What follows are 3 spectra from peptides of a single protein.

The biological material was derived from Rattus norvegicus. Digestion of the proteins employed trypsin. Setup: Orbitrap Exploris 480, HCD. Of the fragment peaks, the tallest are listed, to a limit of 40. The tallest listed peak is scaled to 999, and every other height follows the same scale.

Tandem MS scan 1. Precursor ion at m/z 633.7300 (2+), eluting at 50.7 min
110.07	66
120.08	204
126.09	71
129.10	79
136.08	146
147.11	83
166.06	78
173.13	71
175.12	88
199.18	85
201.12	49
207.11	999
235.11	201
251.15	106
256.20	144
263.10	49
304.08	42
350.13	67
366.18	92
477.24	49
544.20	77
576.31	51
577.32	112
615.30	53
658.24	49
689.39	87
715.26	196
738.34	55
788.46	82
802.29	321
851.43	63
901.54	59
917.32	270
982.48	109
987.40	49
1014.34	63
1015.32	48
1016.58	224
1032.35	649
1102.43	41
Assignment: SFDDSGNGYC[Methylthio]R
Posterior probability: 99%
Alternatives: none in contention
Fragment ions:
110.07	66	?
120.08	204	immonium F
126.09	71	?
129.10	79	?
136.08	146	immonium Y
147.11	83	?
166.06	78	?
173.13	71	?
175.12	88	y1
199.18	85	?
201.12	49	?
207.11	999	a2
235.11	201	b2
251.15	106	?
256.20	144	?
263.10	49	internal FD
304.08	42	?
350.13	67	b3
366.18	92	?
477.24	49	?
544.20	77	y4
576.31	51	?
577.32	112	?
615.30	53	?
658.24	49	y5
689.39	87	?
715.26	196	y6
738.34	55	?
788.46	82	?
802.29	321	y7
851.43	63	?
901.54	59	?
917.32	270	y8
982.48	109	?
987.40	49	?
1014.34	63	y9-H2O
1015.32	48	y9-NH3
1016.58	224	?
1032.35	649	y9
1102.43	41	?

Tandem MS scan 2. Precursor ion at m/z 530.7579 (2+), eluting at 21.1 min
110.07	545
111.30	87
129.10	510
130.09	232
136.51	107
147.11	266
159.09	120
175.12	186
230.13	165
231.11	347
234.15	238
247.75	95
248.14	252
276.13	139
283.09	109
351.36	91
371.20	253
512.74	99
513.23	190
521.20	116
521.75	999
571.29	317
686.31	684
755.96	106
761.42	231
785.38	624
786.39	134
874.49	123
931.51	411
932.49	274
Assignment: QFVDAEHSK
Posterior probability: 99%
Alternatives: none in contention
Fragment ions:
110.07	545	immonium H
111.30	87	?
129.10	510	y1-H2O
130.09	232	y1-NH3
136.51	107	?
147.11	266	y1
159.09	120	?
175.12	186	?
230.13	165	?
231.11	347	?
234.15	238	y2
247.75	95	?
248.14	252	a2
276.13	139	b2
283.09	109	?
351.36	91	?
371.20	253	y3
512.74	99	?
513.23	190	?
521.20	116	?
521.75	999	parent-H2O²⁺
571.29	317	y5
686.31	684	y6
755.96	106	?
761.42	231	?
785.38	624	y7
786.39	134	?
874.49	123	?
931.51	411	?
932.49	274	?

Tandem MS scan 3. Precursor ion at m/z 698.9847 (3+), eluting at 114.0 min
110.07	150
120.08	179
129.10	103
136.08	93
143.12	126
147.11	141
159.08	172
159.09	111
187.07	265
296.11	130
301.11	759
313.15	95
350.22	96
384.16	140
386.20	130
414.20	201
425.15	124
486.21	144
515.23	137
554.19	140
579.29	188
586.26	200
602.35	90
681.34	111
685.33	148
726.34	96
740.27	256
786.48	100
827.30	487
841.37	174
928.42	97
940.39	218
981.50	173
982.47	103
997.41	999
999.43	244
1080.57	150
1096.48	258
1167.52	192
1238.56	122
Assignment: DANLPAGSMAAVGLSWEEC[Methylthio]K
Posterior probability: 99%
Alternatives: none in contention
Fragment ions:
110.07	150	?
120.08	179	?
129.10	103	y1-H2O
136.08	93	?
143.12	126	?
147.11	141	y1
159.08	172	a2
159.09	111	immonium W
187.07	265	b2
296.11	130	y2
301.11	759	b3
313.15	95	internal PAGS
350.22	96	?
384.16	140	?
386.20	130	a4
414.20	201	b4
425.15	124	y3
486.21	144	?
515.23	137	internal PAGSMA
554.19	140	y4
579.29	188	?
586.26	200	?
602.35	90	?
681.34	111	?
685.33	148	?
726.34	96	b8
740.27	256	y5
786.48	100	?
827.30	487	y6
841.37	174	y16²⁺
928.42	97	b10
940.39	218	y7
981.50	173	?
982.47	103	?
997.41	999	y8
999.43	244	?
1080.57	150	?
1096.48	258	y9
1167.52	192	y10
1238.56	122	y11

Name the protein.
Fatty acid synthase (Fasn, P12785).